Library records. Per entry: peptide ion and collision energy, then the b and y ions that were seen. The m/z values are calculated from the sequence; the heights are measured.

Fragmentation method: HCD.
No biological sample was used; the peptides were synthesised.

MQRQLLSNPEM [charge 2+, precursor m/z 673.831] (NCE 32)
150.058	5	y(1)
260.106	2	b(2)
279.101	5	y(2)
329.179	3	b(5)++
376.154	57	y(3)
385.721	2	b(6)++
416.207	7	b(3)
429.237	2	b(7)++
486.258	4	b(8)++
490.197	3	y(4)
534.785	4	b(9)++
544.266	7	b(4)
657.350	18	b(5)
770.434	27	b(6)
857.466	19	b(7)
971.509	100	b(8)
1087.556	3	y(9)
1197.604	2	b(10)

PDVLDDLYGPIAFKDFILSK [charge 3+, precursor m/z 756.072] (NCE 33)
147.113	11	y(1)
213.087	100	b(2)
234.145	37	y(2)
312.155	67	b(3)
347.229	19	y(3)
425.239	9	b(4)
460.313	5	y(4)
499.289	5	y(8)++
534.808	4	y(9)++
540.266	18	b(5)
607.381	9	y(5)
639.876	16	y(11)++
655.293	17	b(6)
668.387	29	y(12)++
722.408	17	y(6)
749.919	24	y(13)++
768.377	13	b(7)
806.461	11	y(14)++
830.417	2	b(15)++
850.503	11	y(7)
863.974	13	y(15)++
921.488	26	y(16)++
931.441	4	b(8)
978.030	20	y(17)++
988.462	11	b(9)
997.572	20	y(8)
1027.564	11	y(18)++
1068.609	24	y(9)
1085.078	11	y(19)++
1181.693	6	y(10)
1269.636	2	b(12)
1278.746	15	y(11)
1335.767	25	y(12)
1498.830	11	y(13)

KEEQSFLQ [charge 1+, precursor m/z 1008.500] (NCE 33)
147.076	31	y(1)
258.145	33	b(2)
260.160	34	y(2)
407.229	7	y(3)
494.261	6	y(4)
515.246	37	b(4)
602.278	38	b(5)
622.320	9	y(5)
749.346	74	b(6)
862.430	100	b(7)

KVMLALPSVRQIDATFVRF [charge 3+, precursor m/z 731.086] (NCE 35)
166.086	24	y(1)
228.171	14	b(2)
322.187	5	y(2)
359.211	8	b(3)
421.256	2	y(3)
472.295	6	b(4)
543.332	5	b(5)
568.324	4	y(4)
626.844	2	y(10)++
656.416	3	b(6)
669.372	8	y(5)
676.378	3	y(11)++
740.409	43	y(6)
768.420	66	y(13)++
824.962	28	y(14)++
855.436	6	y(7)
860.481	64	y(15)++
917.023	41	y(16)++
968.520	4	y(8)
982.543	100	y(17)++
1032.077	35	y(18)++
1096.579	2	y(9)

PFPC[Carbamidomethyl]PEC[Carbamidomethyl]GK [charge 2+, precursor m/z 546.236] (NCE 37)
147.113	5	y(1)
204.134	4	y(2)
245.128	13	b(2)
295.634	1	y(5)++
364.165	31	y(3)
375.649	3	y(6)++
424.175	17	y(7)++
493.208	7	y(4)
497.710	2	y(8)++
590.260	100	y(5)
750.291	20	y(6)
847.344	32	y(7)
994.412	3	y(8)

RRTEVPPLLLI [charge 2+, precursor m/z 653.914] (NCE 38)
132.102	3	y(1)
245.186	17	y(2)
313.210	2	b(2)
321.688	4	b(5)++
370.214	47	b(6)++
418.741	67	b(7)++
475.283	100	b(8)++
531.825	91	b(9)++
543.300	6	b(4)
588.367	16	b(10)++
642.368	13	b(5)
665.460	14	y(6)
739.421	2	b(6)
836.474	2	b(7)
949.558	25	b(8)
1062.642	13	b(9)
1175.726	1	b(10)

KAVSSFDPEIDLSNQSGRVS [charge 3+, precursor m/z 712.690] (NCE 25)
299.208	15	b(3)
361.219	14	y(3)
416.714	13	b(8)++
418.241	36	y(4)
474.249	13	y(9)++
481.235	21	b(9)++
505.273	53	y(5)
537.777	17	b(10)++
595.290	48	b(11)++
633.331	31	y(6)
651.832	24	b(12)++
695.348	32	b(13)++
701.352	25	y(13)++
735.367	57	b(7)
747.374	64	y(7)
816.399	22	b(15)++
834.406	80	y(8)
947.490	25	y(9)
961.463	100	b(9)
966.477	52	b(18)++
1062.517	39	y(10)
1189.573	62	b(11)

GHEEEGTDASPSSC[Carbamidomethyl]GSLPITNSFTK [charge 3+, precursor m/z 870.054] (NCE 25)
147.113	2	y(1)
195.088	2	b(2)
248.160	2	y(2)
324.130	2	b(3)
395.229	1	y(3)
428.159	2	b(8)++
453.173	3	b(4)
454.248	33	y(8)++
463.678	2	b(9)++
482.261	4	y(4)
507.194	4	b(10)++
510.790	5	y(9)++
555.720	2	b(11)++
582.215	4	b(5)
596.304	4	y(5)
599.236	2	b(12)++
639.237	2	b(6)
642.752	1	b(13)++
662.832	2	y(12)++
697.352	13	y(6)
722.768	2	b(14)++
740.285	4	b(7)
751.278	4	b(15)++
794.794	8	b(16)++
798.390	37	y(15)++
810.436	4	y(7)
841.906	6	y(16)++
851.336	8	b(17)++
855.312	5	b(8)
899.863	1	b(18)++
907.488	100	y(8)
926.349	14	b(9)
956.405	1	b(19)++
1013.381	32	b(10)
1020.572	8	y(9)
1107.604	5	y(10)
1110.433	1	b(11)
1164.626	12	y(11)
1197.465	3	b(12)
1284.497	2	b(13)
1324.657	5	y(12)
1411.689	3	y(13)
1444.528	1	b(14)
1498.721	2	y(14)
1501.550	1	b(15)
1588.582	2	b(16)
1595.773	2	y(15)
1701.666	3	b(17)

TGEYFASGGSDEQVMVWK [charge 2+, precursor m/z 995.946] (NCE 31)
147.113	25	y(1)
159.076	32	b(2)
288.119	100	b(3)
333.192	64	y(2)
432.261	25	y(3)
451.182	32	b(4)
563.301	43	y(4)
598.251	12	b(5)
662.369	19	y(5)
669.288	7	b(6)
813.341	7	b(8)
919.471	10	y(7)
945.422	5	y(17)++
1034.498	10	y(8)
1121.530	11	y(9)
1178.551	24	y(10)
1235.573	45	y(11)
1322.604	64	y(12)
1393.642	55	y(13)
1540.710	29	y(14)

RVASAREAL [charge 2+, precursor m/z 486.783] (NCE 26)
132.102	37	y(1)
203.139	23	y(2)
321.196	62	b(6)++
385.717	100	b(7)++
421.236	47	b(8)++
717.389	42	y(7)
816.457	84	y(8)